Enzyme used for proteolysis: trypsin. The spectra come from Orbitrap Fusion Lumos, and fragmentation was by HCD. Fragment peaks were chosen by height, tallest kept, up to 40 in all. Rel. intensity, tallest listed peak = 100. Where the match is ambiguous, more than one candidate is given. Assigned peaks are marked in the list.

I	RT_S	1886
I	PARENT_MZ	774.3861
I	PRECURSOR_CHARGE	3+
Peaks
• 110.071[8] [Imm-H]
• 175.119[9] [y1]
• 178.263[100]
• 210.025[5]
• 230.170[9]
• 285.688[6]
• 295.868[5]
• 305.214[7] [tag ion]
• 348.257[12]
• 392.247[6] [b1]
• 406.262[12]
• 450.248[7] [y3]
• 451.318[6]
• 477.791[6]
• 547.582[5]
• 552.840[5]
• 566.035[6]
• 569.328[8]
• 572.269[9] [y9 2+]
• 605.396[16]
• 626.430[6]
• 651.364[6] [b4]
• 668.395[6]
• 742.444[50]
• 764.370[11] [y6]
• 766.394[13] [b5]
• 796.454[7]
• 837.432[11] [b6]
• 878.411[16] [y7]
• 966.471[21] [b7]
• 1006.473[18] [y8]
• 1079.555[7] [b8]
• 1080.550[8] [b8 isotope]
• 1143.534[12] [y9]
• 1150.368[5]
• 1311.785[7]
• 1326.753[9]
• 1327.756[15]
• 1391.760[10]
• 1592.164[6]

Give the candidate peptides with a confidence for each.
1) [TMTpro]-SSTADAELVHQNGQEFQR	99%

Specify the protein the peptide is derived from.
E3 ubiquitin-protein ligase Praja-2 (Pja2, Q80U04), residues 240 to 257.

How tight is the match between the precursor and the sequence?
Theoretical m/z 774.3862; mass error -0.2 ppm.

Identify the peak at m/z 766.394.
m/z 766.394 is b5: the first 5 residues (SSTAD), charge 1+.

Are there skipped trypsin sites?
Zero.